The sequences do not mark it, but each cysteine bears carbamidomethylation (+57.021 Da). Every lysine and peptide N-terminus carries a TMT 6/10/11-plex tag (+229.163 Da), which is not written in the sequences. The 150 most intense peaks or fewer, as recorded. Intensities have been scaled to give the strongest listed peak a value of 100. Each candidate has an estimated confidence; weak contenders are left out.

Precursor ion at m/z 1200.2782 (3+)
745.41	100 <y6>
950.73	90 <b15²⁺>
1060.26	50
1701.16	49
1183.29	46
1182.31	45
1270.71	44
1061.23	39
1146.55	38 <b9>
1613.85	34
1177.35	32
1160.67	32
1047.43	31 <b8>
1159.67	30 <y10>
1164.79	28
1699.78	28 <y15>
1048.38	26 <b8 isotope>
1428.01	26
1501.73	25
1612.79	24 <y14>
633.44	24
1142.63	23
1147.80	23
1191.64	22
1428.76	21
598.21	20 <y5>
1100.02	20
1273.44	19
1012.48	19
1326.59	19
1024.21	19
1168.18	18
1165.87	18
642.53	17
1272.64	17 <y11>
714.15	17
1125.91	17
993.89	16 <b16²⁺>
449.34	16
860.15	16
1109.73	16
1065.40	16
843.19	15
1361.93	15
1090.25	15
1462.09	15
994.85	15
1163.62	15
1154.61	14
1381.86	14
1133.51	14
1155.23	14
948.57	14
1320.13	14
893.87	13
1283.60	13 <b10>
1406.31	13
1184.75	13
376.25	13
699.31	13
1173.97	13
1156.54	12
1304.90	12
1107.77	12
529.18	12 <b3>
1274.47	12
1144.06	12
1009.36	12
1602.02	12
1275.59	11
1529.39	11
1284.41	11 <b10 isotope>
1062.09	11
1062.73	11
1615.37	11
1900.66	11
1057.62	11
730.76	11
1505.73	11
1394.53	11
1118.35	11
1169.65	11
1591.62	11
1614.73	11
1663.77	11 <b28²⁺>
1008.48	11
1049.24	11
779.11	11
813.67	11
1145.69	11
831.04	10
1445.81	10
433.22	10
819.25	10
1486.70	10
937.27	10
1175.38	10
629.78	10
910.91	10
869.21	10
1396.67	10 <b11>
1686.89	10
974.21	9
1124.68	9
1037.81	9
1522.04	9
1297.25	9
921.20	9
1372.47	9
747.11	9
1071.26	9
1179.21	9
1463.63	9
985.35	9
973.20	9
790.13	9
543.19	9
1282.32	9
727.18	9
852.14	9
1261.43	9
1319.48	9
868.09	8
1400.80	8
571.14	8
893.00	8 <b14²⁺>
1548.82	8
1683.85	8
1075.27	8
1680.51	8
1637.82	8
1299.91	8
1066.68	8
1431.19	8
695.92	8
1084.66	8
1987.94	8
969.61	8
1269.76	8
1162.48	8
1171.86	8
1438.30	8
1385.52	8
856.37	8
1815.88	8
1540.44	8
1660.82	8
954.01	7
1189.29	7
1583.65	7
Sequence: LGEGQFGEVHLCEVDSPQDLVSLDFPLNVR - very high
Modifications: only the fixed ones
Calculated mass: 3597.7976 Da
Mass error: +4.2 ppm
Explained intensity: 21%
Cleavages seen: 13 of 29
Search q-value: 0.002
Residues whose order the peaks leave open: L1-E3, G4-E8, C12-V14, P17-D19, V21-D24, P26-N28, V29-R30

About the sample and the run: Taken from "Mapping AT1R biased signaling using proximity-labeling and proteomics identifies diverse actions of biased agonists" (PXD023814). Taxonomy: Homo sapiens. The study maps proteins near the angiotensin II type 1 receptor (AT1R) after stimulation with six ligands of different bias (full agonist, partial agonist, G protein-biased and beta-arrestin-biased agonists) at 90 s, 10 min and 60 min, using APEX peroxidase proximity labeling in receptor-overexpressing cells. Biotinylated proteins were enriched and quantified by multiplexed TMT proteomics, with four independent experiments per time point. Sample details: material: cells (streptavidin-enriched proximity-labeled proteins); genotype: doxycycline-inducible AT1R-APEX overexpression; extract: biotin-streptavidin enrichment; method: TMT multiplexed labeling, Orbitrap. Protein digestion was performed with trypsin. Peptides were fragmented with CID. Fragment tolerance: 0.5 m/z.